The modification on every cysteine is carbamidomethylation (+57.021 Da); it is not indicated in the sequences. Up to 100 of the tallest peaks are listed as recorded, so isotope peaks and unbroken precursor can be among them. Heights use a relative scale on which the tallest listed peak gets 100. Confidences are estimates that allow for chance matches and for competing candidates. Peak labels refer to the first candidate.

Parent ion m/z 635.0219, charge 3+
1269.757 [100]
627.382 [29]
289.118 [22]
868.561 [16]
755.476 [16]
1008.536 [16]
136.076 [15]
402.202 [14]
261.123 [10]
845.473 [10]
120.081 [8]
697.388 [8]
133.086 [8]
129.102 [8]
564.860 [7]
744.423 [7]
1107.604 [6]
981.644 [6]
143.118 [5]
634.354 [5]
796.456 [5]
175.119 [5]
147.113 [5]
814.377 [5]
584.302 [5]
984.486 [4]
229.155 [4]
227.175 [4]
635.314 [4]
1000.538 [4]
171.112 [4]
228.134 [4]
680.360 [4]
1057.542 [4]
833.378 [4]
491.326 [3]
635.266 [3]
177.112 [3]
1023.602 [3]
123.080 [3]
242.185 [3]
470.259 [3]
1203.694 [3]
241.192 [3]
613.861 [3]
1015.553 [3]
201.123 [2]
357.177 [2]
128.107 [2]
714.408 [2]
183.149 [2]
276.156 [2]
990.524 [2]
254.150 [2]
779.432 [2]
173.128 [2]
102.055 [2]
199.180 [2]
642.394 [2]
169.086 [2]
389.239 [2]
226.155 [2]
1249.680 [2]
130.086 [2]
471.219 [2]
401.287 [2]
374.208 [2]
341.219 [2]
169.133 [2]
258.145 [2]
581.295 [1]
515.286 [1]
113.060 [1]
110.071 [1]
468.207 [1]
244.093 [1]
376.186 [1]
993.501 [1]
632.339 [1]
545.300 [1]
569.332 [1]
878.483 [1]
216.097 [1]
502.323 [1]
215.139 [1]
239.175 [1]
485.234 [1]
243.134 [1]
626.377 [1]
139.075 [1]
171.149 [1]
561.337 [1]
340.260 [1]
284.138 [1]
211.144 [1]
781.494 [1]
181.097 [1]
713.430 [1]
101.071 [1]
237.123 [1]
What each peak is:
147.113  y1+
276.156  y2+
389.239  y3+
502.323  y4+
744.423  y6+
845.473  y7+
1008.536  y8+
1107.604  y9+
228.134  b2+
471.219  b4+
584.302  b5+
697.388  b6+
796.456  b7+
129.102  y1-H2O+
130.086  y1-NH3+
258.145  y2-H2O+
990.524  y8-H2O+
545.300  y9-H2O++
680.360  b6-NH3+
779.432  b7-NH3+
357.177  internal-NEL
470.259  internal-NELL
485.234  internal-QNEL
101.071  imm(Q)
102.055  imm(E)
136.076  imm(Y)
Call: VQNELLVVYTNQLLEK
Posterior probability: 99%
Mods: none
Molecular formula: C86H143N21O27
Calculated monoisotopic mass: 1902.0462 Da
Precursor error: -1.2 ppm
Observed mass: 1902.044 Da
Order not fixed by the main ion series: V1-Q2, N3-E4, N11-Q12

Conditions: Sample species: Nicotiana benthamiana. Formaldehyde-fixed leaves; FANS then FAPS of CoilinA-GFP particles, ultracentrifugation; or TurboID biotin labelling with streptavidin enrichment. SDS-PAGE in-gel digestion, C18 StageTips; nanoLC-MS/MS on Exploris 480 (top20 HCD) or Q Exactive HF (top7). Recorded for this sample: material: leaf nuclear fractions and isolated Cajal bodies; extract: fluorescence-activated sorted nuclei and particles, crosslink reversed; method: label-free, Orbitrap Exploris 480, top20 HCD; pooled peak list. Protein digestion was performed with trypsin. The software merged each recognised isotope cluster into one peak at charge 1.